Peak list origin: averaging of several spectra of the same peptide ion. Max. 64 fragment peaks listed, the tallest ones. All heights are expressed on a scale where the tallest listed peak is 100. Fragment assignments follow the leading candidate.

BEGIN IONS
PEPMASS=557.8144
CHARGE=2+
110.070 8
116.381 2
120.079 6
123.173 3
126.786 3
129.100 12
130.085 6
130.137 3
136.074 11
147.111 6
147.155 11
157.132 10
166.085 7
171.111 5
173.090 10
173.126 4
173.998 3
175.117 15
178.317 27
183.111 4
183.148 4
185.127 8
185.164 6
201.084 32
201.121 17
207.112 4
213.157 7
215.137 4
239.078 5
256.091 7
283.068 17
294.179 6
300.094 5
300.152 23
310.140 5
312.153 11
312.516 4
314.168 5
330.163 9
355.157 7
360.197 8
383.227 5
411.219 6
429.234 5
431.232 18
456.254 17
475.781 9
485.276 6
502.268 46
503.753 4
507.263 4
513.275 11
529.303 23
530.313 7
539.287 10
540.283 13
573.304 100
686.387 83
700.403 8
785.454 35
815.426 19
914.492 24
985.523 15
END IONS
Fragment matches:
175.117 y1 +R
360.197 y3 +NA
431.232 y4 +A
502.268 y5 +A
573.304 y6 +A
686.387 y7 +L
785.454 y8 +V
914.492 y9 +E
985.523 y10 +A
201.121 b2 +L[+15.9949]A
330.163 b3 +E
429.234 b4 +V
183.111 b2-18
312.153 b3-18
411.219 b4-18
173.126 a2
157.132 int LA-28
173.090 int AE-28
185.127 int LA
185.164 int VL-28
201.084 int AE
213.157 int VL
300.152 int AEV
Possible sequences:
1. L[+15.9949]AEVLAAANAR [99%]
Monoisotopic mass: 1113.6142 Da
Matched intensity: 61%
Bond coverage: 9 of 10
From protein: Large ribosomal subunit protein bL9 (rplI, P0A7R1)
Protein's organism: Escherichia coli
Stretches of unproven order: N9-A10

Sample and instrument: Organism: Escherichia coli. The experiment used HCD for fragmentation.